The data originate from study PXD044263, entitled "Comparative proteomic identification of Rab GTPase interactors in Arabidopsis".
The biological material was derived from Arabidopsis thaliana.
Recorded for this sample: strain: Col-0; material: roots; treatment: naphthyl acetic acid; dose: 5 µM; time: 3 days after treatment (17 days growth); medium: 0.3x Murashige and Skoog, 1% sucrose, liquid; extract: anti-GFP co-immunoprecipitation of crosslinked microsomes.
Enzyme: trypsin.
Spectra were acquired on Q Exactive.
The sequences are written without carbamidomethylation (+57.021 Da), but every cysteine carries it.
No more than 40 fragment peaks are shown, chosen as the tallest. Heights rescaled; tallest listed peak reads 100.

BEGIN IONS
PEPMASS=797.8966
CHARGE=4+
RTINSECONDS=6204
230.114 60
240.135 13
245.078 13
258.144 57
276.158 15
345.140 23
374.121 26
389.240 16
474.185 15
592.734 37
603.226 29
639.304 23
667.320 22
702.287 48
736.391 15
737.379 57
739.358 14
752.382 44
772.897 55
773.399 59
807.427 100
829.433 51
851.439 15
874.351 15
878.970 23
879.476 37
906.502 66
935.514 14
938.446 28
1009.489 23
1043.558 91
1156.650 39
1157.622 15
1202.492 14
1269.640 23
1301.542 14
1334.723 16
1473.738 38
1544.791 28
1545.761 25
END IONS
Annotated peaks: 807.427 [y7]; 1043.558 [y9]; 906.502 [y8]; 230.114 [b2]; 773.399 [y14(2+) iso1]; 258.144 [y2-H2O]; 737.379 [y13(2+)]; 772.897 [y14(2+)]; 829.433 [y15(2+)]; 702.287 [b6]; 1156.650 [y10]; 1473.738 [y13]; 879.476 [y16(2+) iso1]; 603.226 [b5]; 1544.791 [y14]; 374.121 [int. DEE]; 345.140 [b3]; 878.970 [y16(2+)]; 389.240 [y3]; 736.391 [y6]; 276.158 [y2]; 474.185 [b4]; 874.351 [b8]; 1202.492 [b12-H2O]; 1301.542 [b13-H2O]; 935.514 [y17(2+)]; 245.078 [int. DE]
Potential peptides:
- TQDEEVGDGTTSVIVLAGEMLHVAEAFLEK	0.99
PTMs: none
Formula: C138H222N34O50S
Calculated monoisotopic mass: 3187.5595 Da
Precursor error: -0.7 ppm
Share of listed intensity explained: 77%
Backbone bonds with an ion: 18 of 29
Order not shown by the fragments: T1-Q2, G7-D8, G9-V13, G18-M20, E25-F27, E29-K30